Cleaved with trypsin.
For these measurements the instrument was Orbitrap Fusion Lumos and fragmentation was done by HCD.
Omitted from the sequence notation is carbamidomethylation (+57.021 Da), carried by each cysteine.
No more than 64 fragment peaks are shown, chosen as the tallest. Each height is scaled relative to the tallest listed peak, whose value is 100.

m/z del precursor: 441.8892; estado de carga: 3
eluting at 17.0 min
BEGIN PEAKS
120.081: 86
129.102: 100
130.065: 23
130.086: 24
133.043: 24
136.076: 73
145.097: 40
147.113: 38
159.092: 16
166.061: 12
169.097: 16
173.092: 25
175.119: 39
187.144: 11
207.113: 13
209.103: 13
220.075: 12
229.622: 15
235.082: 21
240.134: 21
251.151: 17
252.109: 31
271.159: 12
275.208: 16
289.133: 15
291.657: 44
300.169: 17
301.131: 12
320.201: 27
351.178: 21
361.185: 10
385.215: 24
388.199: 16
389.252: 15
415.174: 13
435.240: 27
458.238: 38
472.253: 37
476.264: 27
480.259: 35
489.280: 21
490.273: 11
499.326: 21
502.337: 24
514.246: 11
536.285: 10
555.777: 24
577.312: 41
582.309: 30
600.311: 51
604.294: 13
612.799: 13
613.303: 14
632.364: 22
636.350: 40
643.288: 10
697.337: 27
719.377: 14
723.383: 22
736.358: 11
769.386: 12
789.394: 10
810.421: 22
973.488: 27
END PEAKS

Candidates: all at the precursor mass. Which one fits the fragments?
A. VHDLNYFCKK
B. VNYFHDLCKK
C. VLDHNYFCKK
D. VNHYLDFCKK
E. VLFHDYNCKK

Option D.

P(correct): 99%
Peak identities:
mz,ion
120.081,imm F
129.102,y1-H2O
130.086,y1-NH3
133.043,imm C(cam)
136.076,imm Y
147.113,y1
275.208,y2
291.657,y4++
351.178,b3
415.174,int(NHY)
435.240,y3
514.246,b4
555.777,y8++
582.309,y4
604.294,y9-NH3++
612.799,y9++
613.303,y9++ isotope
697.337,y5
810.421,y6
973.488,y7
Likely interfering peptide: VIAHDPYAPADR (3+), giving y1 175.119, y3 361.185, y4 458.238, b5 536.285, y7 789.394